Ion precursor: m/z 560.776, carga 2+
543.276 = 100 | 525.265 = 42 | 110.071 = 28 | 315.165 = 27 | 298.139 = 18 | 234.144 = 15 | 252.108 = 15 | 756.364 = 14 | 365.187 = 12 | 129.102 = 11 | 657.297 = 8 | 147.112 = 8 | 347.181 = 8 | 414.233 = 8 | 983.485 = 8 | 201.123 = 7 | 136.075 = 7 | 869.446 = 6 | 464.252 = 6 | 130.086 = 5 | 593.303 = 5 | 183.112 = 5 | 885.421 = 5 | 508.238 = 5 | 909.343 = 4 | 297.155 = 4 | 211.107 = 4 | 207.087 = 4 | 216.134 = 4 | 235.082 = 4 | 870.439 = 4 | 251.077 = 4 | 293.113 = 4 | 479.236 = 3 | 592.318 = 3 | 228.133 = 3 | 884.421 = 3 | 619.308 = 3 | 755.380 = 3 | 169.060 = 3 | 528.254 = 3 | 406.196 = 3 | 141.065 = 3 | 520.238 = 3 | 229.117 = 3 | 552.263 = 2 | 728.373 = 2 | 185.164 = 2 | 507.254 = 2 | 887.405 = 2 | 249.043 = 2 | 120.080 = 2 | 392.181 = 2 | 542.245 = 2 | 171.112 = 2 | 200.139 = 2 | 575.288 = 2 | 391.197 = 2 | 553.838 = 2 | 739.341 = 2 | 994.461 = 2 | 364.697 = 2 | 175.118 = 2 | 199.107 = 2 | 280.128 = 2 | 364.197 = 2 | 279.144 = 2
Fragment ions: y1 +K 147.11, y2 +S 234.14, y4 +VM 464.25, y7 +LYE 869.45, y8 +N 983.49, b2 +HN 252.11, b4 +LY 528.25, b5 +E 657.30, b6 +V 756.36, b7 +M 887.41, y1-H2O 129.10, y1-NH3 130.09, y2-H2O 216.13, y5-H2O 575.29, b2-NH3 235.08, b3-H2O 347.18, b6-NH3 739.34, a6 728.37, precursor-NH3++ 552.26, internal NLY 391.20, internal YEV 392.18, internal LYE 406.20, internal NLYE 520.24, H immonium 110.07, Y immonium 136.08
Best candidate: HNLYEVMSK (confidence 99%)
Formula: C49H77N13O15S
Calculated mass: 1119.5383 Da
Share of listed intensity explained: 35%
Backbone bonds with an ion: 7 of 8
From protein: Bridging integrator 2 (BIN2, Q9UBW5)
Measured neutral mass: 1119.537 Da

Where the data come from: Origin (species): Homo sapiens. Peptide fragmentation: HCD.